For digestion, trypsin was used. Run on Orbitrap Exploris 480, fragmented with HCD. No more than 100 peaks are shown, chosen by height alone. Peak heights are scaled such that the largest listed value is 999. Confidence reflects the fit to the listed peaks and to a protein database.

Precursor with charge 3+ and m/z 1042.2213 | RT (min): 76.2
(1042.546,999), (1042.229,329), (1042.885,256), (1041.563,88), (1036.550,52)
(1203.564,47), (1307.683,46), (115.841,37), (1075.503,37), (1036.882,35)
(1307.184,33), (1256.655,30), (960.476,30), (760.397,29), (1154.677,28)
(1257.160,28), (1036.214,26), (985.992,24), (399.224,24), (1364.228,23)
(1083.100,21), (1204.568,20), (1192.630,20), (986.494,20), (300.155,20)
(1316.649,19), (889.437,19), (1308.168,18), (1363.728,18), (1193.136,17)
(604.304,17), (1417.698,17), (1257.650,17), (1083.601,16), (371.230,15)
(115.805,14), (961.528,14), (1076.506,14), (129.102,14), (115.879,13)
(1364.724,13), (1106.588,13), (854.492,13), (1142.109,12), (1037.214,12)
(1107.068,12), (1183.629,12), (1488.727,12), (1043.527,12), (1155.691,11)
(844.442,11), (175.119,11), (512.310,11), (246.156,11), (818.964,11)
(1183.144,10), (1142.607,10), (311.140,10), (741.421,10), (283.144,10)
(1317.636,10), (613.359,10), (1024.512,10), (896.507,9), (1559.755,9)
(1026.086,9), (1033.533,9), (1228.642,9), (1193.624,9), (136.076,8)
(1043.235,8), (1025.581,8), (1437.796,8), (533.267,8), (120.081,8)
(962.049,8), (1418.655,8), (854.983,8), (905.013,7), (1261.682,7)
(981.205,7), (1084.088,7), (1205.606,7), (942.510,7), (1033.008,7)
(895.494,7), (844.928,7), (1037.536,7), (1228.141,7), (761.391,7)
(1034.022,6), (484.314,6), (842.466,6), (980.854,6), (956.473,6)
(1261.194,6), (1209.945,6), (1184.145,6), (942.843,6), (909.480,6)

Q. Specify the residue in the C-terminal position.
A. R, arginine.

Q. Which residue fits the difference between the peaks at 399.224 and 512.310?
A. Observed 113.086, residue mass 113.084, matched to leucine or isoleucine (L/I).

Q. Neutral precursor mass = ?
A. Take the m/z, subtract 1.00728, multiply what remains by 3, and you get 3123.642 Da.

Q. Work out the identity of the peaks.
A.
175.119  y1
246.156  y2
533.267  y5
604.304  y6
760.397  y8
889.437  y9
960.476  y10
1075.503  y11
1203.564  y12
1316.649  y13
1417.698  y14
1488.727  y15
1559.755  y16
844.442  y17 2+
985.992  y20 2+
1106.588  y22 2+
1142.109  y23 2+
1192.630  y24 2+
1228.141  y25 2+
1256.655  y26 2+
1307.184  y27 2+
1363.728  y28 2+
942.510  y29 3+
980.854  y30 3+
300.155  b3
399.224  b4
512.310  b5
613.359  b6
741.421  b8
842.466  b9
1154.677  b12
1437.796  b15
818.964  b17 2+
854.492  b18 2+
905.013  b19 2+
1025.581  b21 2+
1083.100  b22 2+
1183.144  b24 2+
1261.194  b26 2+
1033.533  y21-H2O 2+
1183.629  y24-H2O 2+
895.494  b10-H2O
896.507  b19-NH3 2+
371.230  a4
484.314  a5
1036.214  p-H2O 3+
1042.229  p 3+
942.843  y29 3+ 13C
986.494  y20 2+ 13C
1026.086  b21 2+ 13C
1036.550  p-H2O 3+ 13C
1036.882  p-H2O 3+ 13C2
1037.214  p-H2O 3+ 13C3
1076.506  y11 13C
1083.601  b22 2+ 13C
1142.607  y23 2+ 13C
1193.136  y24 2+ 13C
1204.568  y12 13C
1228.642  y25 2+ 13C
1257.160  y26 2+ 13C
1307.683  y27 2+ 13C
1364.228  y28 2+ 13C
1364.724  y28 2+ 13C2

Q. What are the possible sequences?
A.
  LADVLTGATAKLPADKAATLQDAEGVASAEAR (99%)